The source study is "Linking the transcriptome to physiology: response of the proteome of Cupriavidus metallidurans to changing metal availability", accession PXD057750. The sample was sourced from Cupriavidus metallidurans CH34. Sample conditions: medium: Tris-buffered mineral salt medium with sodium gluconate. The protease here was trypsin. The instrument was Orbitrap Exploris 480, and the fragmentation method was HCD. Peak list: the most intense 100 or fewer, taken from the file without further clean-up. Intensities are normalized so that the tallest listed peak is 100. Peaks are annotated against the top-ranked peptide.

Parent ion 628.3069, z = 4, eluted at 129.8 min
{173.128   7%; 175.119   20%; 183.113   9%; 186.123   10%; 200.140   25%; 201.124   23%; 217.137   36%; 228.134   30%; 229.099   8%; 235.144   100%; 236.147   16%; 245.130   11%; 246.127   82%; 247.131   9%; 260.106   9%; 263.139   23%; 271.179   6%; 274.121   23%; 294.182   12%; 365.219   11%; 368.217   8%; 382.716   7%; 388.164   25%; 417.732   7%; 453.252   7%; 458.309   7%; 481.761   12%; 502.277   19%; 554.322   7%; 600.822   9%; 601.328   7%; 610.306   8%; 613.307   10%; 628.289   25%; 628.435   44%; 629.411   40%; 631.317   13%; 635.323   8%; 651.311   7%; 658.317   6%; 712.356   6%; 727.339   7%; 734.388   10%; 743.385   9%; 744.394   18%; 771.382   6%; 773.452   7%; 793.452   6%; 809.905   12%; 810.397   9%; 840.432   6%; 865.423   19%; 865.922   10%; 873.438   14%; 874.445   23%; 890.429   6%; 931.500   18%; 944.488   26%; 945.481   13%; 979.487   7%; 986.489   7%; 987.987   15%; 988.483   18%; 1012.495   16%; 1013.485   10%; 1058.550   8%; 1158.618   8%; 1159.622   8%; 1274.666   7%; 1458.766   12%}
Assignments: 183.113 [y3++] | 235.144 [a2+] | 236.147 [a2+ isotope] | 245.130 [b2-H2O+] | 263.139 [b2+] | 294.182 [y2+] | 365.219 [y3+] | 388.164 [int C(+57.02)LN] | 502.277 [y4+] | 613.307 [y5-H2O+] | 631.317 [y5+] | 727.339 [b12++] | 744.394 [y6+] | 809.905 [y14++] | 810.397 [b14-H2O++] | 865.423 [y15-H2O++] | 865.922 [y15-H2O++ isotope] | 873.438 [y7+] | 944.488 [y8+] | 979.487 [y17-NH3++] | 987.987 [y17++] | 988.483 [y17++ isotope] | 1158.618 [y10+] | 1159.622 [y10+ isotope] | 1458.766 [y13+]
Candidates: {"YVC(+57.02)LNIEC(+57.02)GKDTLAELEHAFK": "99%"}
Modifications: carbamidomethylation on C3 and carbamidomethylation on C8
Elemental formula: C110H172N28O35S2
Mass error: +0.1 ppm
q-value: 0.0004
Protein: Small ribosomal subunit protein bS6 (rpsF, Q1LLW8)
Protein positions: 59-79
Cleavage: one end was not made by the enzyme
Stretches of unproven order: Y1-V2, C3-L4, N5-E7, G9-D11, F20-K21